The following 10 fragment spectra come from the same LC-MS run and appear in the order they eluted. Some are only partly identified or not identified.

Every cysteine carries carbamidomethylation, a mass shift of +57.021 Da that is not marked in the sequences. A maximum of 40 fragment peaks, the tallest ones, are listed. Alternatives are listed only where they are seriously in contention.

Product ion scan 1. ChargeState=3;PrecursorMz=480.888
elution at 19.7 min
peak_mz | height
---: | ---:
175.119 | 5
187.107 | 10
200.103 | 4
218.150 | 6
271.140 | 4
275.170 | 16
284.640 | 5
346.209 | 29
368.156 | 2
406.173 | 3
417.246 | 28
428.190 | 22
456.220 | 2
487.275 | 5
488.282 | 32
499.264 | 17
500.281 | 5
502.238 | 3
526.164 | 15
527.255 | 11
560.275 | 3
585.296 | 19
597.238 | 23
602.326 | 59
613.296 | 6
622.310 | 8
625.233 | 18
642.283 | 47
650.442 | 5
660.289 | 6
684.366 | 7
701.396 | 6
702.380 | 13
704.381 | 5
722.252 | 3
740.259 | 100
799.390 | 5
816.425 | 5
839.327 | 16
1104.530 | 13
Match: SRS[+79.9663]DVDVNAAAGAK
Confidence in the match: 55%
Competing matches: S[+79.9663]RSDVDVNAAAGAK (confidence 45%)
Same sequence; the site is what is uncertain.
Peak identities (first sequence): 218.150: y(2), 275.170: y(3), 346.209: y(4), 417.246: y(5), 488.282: y(6), 602.326: y(7), 701.396: y(8), 816.425: y(9), 526.164: b(4), 625.233: b(5), 740.259: b(6), 839.327: b(7), 585.296: y(7)-17, 684.366: y(8)-17, 799.390: y(9)-17, 428.190: b(4)-98, 527.255: b(5)-98, 642.283: b(6)-98, 722.252: b(6)-18, 597.238: a(5), 200.103: int(AAG), 271.140: int(AAAG)

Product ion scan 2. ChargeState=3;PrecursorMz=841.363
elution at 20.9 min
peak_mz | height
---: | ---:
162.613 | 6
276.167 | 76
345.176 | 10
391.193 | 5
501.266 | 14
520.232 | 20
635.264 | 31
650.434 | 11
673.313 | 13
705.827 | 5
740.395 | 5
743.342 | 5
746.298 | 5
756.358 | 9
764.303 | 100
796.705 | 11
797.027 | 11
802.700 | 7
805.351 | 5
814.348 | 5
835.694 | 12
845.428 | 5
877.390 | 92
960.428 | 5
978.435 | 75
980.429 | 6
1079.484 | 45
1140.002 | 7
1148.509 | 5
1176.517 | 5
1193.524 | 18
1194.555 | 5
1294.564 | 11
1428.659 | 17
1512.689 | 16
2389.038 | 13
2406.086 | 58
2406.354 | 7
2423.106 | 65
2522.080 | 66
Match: KTDGVKESS[+79.9663]ESTNTTIEDEDTR
Confidence in the match: 55%
Competing matches: KTDGVKESSES[+79.9663]TNTTIEDEDTR (confidence 30%); KTDGVKES[+79.9663]SESTNTTIEDEDTR (confidence 10%)
Same sequence; the site is what is uncertain.
Peak identities (first sequence): 276.167: y(2), 391.193: y(3), 520.232: y(4), 635.264: y(5), 764.303: y(6), 877.390: y(7), 978.435: y(8), 1079.484: y(9), 1193.524: y(10), 1294.564: y(11), 345.176: b(3), 501.266: b(5), 845.428: b(8), 746.298: y(6)-18, 960.428: y(8)-18, 1148.509: y(21)-98^2, 740.395: b(7)-18, 673.313: b(13)-98^2, 814.348: b(15)-18^2, 835.694: precursor-17^3, 2522.080: precursor

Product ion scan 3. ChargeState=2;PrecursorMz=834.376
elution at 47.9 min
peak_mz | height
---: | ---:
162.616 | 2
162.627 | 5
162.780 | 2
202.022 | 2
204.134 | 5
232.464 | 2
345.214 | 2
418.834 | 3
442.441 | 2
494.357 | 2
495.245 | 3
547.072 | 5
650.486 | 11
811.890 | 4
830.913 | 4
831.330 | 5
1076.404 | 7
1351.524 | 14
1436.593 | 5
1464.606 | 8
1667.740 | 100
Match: SDRNNEDNMFQIGK
Confidence in the match: 90%
Stretches of unproven order: S1-D7, N8-M9, F10-Q11, G13-K14
Peak identities: 204.134: y(2), 831.330: b(7), 1076.404: b(9), 1351.524: b(11), 1464.606: b(12), 1667.740: precursor

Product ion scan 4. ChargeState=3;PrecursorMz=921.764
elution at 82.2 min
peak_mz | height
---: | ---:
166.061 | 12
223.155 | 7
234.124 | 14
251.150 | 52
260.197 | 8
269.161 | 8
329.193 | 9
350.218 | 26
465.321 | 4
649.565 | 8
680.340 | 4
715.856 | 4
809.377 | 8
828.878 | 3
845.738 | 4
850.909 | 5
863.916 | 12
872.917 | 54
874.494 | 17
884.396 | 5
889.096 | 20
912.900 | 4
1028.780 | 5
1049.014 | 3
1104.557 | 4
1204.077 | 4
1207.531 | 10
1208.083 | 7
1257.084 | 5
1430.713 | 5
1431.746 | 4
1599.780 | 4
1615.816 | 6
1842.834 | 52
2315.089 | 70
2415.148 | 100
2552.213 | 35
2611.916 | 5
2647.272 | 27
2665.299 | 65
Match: IHVSDQELQNASAS[+79.9663]VDDSRLEELK
Confidence in the match: 55%
Competing matches: IHVSDQELQNAS[+79.9663]ASVDDSRLEELK (confidence 35%)
Same sequence; the site is what is uncertain.
Peak identities (first sequence): 260.197: y(2), 874.494: y(7), 1104.557: y(9), 1207.531: y(21)^2, 1257.084: y(22)^2, 251.150: b(2), 350.218: b(3), 680.340: b(6), 809.377: b(7), 1430.713: y(13)-98, 715.856: y(13)-98^2, 1615.816: y(15)-98, 912.900: y(16)-17^2, 2415.148: y(22)-98, 1208.083: y(22)-98^2, 2552.213: y(23)-98, 223.155: a(2), 889.096: precursor-98^3

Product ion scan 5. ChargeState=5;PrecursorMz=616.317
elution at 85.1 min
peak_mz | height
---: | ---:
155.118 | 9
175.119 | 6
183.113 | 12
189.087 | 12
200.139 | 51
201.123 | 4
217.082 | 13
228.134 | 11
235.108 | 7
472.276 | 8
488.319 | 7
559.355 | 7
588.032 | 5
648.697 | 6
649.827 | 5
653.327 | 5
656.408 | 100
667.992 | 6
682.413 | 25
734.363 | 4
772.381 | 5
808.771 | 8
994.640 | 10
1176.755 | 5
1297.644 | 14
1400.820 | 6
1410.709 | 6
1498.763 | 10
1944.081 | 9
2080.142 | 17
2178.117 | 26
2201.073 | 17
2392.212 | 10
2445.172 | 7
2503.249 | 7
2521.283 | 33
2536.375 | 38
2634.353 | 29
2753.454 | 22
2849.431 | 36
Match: NLSEIENVHGYVSHSHIS[+79.9663]PLKPALVTR
Confidence in the match: 80%
Peak identities: 175.119: y(1), 488.319: y(4), 559.355: y(5), 656.408: y(6), 994.640: y(9), 2392.212: y(21), 2521.283: y(22), 2634.353: y(23), 228.134: b(2), 1176.755: y(11)-98, 1944.081: y(18)-98, 2503.249: y(22)-18, 2536.375: y(23)-98, 200.139: a(2), 183.113: int(LS-18), 189.087: int(SE-28), 201.123: int(LS), 217.082: int(SE)

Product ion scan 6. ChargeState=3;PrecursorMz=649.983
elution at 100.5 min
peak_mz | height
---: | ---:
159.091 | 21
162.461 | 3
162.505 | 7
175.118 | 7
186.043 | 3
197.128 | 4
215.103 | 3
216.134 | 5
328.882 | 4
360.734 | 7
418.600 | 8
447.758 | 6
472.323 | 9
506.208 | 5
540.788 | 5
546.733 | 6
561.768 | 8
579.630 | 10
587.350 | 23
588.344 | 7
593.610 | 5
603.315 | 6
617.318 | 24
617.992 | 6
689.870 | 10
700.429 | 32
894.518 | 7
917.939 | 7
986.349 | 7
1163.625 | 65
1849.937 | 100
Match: LGWDS[+79.9663]KTGEGHLDALLR
Confidence in the match: 65%
Competing matches: LGWDSKT[+79.9663]GEGHLDALLR (confidence 35%)
Same sequence; the site is what is uncertain.
Peak identities (first sequence): 175.118: y(1), 472.323: y(4), 587.350: y(5), 700.429: y(6), 894.518: y(8), 447.758: y(8)^2, 540.788: y(10)^2, 917.939: y(16)^2, 1163.625: y(11)-18, 689.870: y(13)-98^2, 617.318: precursor-98^3, 159.091: immonium W

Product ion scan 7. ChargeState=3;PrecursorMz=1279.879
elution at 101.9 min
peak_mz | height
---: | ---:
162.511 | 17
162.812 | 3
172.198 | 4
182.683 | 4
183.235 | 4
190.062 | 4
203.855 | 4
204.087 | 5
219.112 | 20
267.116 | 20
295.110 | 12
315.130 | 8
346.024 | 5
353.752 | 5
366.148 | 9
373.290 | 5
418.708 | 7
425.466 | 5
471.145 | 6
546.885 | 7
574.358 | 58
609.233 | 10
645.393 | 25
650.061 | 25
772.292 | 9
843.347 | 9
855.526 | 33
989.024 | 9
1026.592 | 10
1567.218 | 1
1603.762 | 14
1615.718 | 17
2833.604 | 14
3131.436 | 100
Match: YMAENPTAGLTQEEDEEEVDYDS[+79.9663]DGNPIAPTTKK
Confidence in the match: 45%
Competing matches: YMAENPT[+79.9663]AGLTQEEDEEEVDYDSDGNPIAPTTKK (confidence 5%)
Same sequence; the site is what is uncertain.
Peak identities (first sequence): 574.358: y(5), 645.393: y(6), 855.526: y(8), 1026.592: y(10), 295.110: b(2), 366.148: b(3), 609.233: b(5), 1603.762: y(15)-98, 3131.436: y(29)-98, 267.116: a(2), 315.130: int(AEN)

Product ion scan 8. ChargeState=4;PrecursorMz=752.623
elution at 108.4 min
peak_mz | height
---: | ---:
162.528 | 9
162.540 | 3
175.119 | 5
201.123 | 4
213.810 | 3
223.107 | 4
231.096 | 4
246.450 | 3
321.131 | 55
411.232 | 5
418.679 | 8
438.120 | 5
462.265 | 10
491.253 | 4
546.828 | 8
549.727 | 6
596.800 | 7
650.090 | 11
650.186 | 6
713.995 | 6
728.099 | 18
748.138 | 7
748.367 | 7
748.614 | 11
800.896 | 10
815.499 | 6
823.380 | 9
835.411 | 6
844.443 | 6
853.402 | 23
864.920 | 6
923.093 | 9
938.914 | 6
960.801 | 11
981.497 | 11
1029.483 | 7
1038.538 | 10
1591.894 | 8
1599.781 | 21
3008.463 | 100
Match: KLLEAHEEQNSEAFTEAVKEFDSISR
Confidence in the match: 90%
Stretches of unproven order: K1-E7, Q9-N10, A13-V18, E20-D22, S23-S25
Peak identities: 175.119: y(1), 462.265: y(4), 853.402: y(7), 981.497: y(8), 491.253: y(8)^2, 1599.781: y(14), 864.920: y(15)^2, 1029.483: y(18)^2, 411.232: b(7)^2, 596.800: b(10)^2, 748.367: precursor-17^4, 748.614: precursor-17^4+i

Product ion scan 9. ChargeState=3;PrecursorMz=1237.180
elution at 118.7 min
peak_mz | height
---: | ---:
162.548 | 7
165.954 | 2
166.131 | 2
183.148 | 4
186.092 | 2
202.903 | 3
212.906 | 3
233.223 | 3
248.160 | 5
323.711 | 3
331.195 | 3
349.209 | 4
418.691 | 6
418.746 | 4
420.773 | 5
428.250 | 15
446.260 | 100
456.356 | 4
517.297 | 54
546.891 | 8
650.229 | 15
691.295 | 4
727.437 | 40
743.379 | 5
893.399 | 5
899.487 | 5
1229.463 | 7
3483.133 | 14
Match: YMAENPTAGLTQEEDEEEVDYDS[+79.9663]DGNPIAPTTK
Confidence in the match: 40%
Competing matches: YMAENPTAGLT[+79.9663]QEEDEEEVDYDSDGNPIAPTTK (confidence 5%); YMAENPT[+79.9663]AGLTQEEDEEEVDYDSDGNPIAPTTK (confidence 5%)
Same sequence; the site is what is uncertain.
Peak identities (first sequence): 248.160: y(2), 349.209: y(3), 446.260: y(4), 517.297: y(5), 727.437: y(7), 331.195: y(3)-18, 428.250: y(4)-18

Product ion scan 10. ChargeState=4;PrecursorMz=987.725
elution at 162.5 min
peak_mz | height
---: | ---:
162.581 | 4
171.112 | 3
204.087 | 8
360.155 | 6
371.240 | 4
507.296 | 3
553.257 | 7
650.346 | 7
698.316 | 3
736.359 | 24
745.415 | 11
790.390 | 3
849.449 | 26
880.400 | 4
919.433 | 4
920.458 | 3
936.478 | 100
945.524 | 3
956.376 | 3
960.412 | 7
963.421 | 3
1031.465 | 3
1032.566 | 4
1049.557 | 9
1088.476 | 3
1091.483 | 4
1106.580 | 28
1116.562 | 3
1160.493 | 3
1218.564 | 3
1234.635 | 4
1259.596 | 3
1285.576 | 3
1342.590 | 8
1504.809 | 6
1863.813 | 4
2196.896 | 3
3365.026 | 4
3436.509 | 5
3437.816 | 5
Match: GILGYTEDSVVSSDFIGDTHSSIFDAGAGISLNDNFVK
Confidence in the match: 60%
Peak identities: 507.296: y(4), 736.359: y(6), 849.449: y(7), 936.478: y(8), 1049.557: y(9), 1106.580: y(10), 1234.635: y(12), 171.112: b(2), 1116.562: b(11)-18

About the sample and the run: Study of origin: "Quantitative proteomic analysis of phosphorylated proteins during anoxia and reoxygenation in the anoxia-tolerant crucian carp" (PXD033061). Taxon: Carassius carassius. The sample: material: brain; extract: phosphopeptides (TiO2 enrichment). Protease: trypsin. Data were collected on Q Exactive.